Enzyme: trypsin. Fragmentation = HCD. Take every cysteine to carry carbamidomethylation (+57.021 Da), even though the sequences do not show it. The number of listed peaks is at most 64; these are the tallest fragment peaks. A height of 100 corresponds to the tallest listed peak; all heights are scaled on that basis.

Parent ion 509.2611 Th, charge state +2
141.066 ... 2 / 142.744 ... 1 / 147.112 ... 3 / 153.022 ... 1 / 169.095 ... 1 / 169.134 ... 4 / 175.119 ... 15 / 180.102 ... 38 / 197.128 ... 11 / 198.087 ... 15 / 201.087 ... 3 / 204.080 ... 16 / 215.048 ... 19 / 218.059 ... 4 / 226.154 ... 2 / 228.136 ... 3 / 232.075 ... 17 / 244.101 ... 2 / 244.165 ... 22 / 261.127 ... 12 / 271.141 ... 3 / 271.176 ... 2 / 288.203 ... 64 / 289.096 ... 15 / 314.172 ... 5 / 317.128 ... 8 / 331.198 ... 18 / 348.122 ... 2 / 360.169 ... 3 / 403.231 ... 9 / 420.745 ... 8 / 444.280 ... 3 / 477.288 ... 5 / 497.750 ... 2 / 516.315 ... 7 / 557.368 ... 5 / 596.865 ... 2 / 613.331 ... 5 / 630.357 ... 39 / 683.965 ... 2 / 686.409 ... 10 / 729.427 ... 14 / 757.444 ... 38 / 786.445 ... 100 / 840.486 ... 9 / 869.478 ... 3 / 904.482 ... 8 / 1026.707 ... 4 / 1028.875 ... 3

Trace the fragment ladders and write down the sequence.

The precursor appears at m/z 509.2611 with charge 2+; its neutral mass is 1016.508 Da.

The y ladder begins at 19.018 (water plus a proton) and is read from the C-terminus:
y1 175.119: +156.101 = R
y2 288.203: +113.084 = L/I
y3 403.231: +115.028 = D
y4 516.315: +113.084 = L/I
y5 630.357: +114.042 = N
y6 729.427: +99.070 = V
y7 786.445: +57.018 = G
From the last y ion to the whole peptide (MH+): 231.07 = a gap (could be A + C(+57.02), in either order)

Start at 1.007 (a proton) and follow the b series from the N-terminus:
b2 232.075: +231.068 = a gap (could be A + C(+57.02), in either order)
b3 289.096: +57.021 = G

These singly charged ions give only part of the sequence: [231.068 Da]GVNLDLR. Mass does not tell L from I, so L stands for either.

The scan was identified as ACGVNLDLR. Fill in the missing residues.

- AC(+57.02): calculated 231.068, observed 231.068
The peptide's calculated mass is 1016.507 Da.

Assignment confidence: almost certain
Annotation: y1 175.12 | y2 288.20 | y3 403.23 | y4 516.32 | y5 630.36 | y6 729.43 | y7 786.45 | b2 232.08 | b3 289.10 | y2-NH3 271.18 | y5-NH3 613.33 | a2 204.08 | internal-CG 218.06 | internal-NL 228.14 | internal-GVN 271.14 | internal-CGV 317.13